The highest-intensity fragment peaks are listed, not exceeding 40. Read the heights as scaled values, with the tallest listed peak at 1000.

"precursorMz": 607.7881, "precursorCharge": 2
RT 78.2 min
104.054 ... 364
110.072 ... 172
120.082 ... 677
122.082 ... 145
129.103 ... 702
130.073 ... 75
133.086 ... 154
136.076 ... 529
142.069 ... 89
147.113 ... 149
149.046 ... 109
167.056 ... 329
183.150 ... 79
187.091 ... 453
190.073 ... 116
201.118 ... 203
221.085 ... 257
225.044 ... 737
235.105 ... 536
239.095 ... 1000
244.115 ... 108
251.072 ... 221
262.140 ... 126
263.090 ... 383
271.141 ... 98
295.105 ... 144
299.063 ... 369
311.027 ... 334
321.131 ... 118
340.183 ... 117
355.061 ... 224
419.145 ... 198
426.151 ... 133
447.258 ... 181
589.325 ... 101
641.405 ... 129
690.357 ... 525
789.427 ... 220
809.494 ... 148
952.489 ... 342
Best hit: MMYVGWAQTK (0.99)
Modified residues: none
Intensity explained: 32%
Bonds covered: 5 of 9
Observed mass: 1213.562 Da
Order not fixed by the main ion series: G5-W6, A7-T9
What each peak is: immonium M = 104.054, y_1-18 = 129.103, immonium Y = 136.076, y_1 = 147.113, b_2 = 263.090, b_3 = 426.151, y_4 = 447.258, y_6 = 690.357, y_7 = 789.427, y_8 = 952.489

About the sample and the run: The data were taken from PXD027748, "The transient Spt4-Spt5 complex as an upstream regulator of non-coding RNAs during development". This one is from Paramecium tetraurelia. Conditions of this sample: material: whole-cell extract; time: beginning of sexual cycle (meiosis); medium: WGP medium, then starved; extract: anti-FLAG immunoprecipitate. Digestion: trypsin. Measurements were performed with Q Exactive as the instrument.